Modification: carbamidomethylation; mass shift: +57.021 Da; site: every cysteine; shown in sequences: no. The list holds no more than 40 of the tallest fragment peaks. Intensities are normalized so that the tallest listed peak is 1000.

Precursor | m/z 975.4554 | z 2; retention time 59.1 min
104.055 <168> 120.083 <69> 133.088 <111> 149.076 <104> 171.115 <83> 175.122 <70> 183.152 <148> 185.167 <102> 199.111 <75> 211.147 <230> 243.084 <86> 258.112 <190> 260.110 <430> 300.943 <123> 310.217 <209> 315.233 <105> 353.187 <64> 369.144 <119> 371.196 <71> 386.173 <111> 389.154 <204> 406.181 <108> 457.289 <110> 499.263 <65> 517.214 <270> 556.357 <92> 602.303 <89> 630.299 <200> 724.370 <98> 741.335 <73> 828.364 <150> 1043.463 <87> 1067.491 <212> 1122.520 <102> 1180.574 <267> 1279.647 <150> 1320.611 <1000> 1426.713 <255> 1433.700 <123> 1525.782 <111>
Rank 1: MQEQLPTFFSSNFDMK (0.90)
Modified residues: none; Monoisotopic mass: 1948.8699 Da; Mass error: +13.5 ppm; Intensity explained: 60%; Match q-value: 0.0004; Precursor neutral mass: 1948.896 Da; Residues whose order the peaks leave open: M1-Q2, P6-F9, S11-K16
Peak annotations: 104.055 [Imm-M] | 120.083 [Imm-F] | 171.115 [internal PT-CO] | 183.152 [internal LP-CO] | 199.111 [internal PT] | 211.147 [internal LP] | 243.084 [b2-NH3] | 258.112 [internal QE] | 260.110 [b2] | 353.187 [internal EQL-H2O] | 371.196 [internal EQL] | 386.173 [internal QEQ] | 389.154 [b3] | 517.214 [b4] | 602.303 [a5] | 630.299 [b5] | 741.335 [y6] | 828.364 [y7] | 1320.611 [y11] | 1433.700 [y12]
Likely interfering peptide: LTPIVFVINNDGYTVER/2 at m/z 975.53, with 175.122 [y1] | 724.370 [y6] | 1067.491 [y9] | 1180.574 [y10] | 1279.647 [y11] | 1426.713 [y12] | 1525.782 [y13]

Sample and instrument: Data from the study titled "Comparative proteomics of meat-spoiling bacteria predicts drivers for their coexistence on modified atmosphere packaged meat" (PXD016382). The sample: material: bacterial cells; medium: meat simulation medium; time: exponential growth phase. Digest: trypsin. These are HCD spectra acquired on Q Exactive HF-X.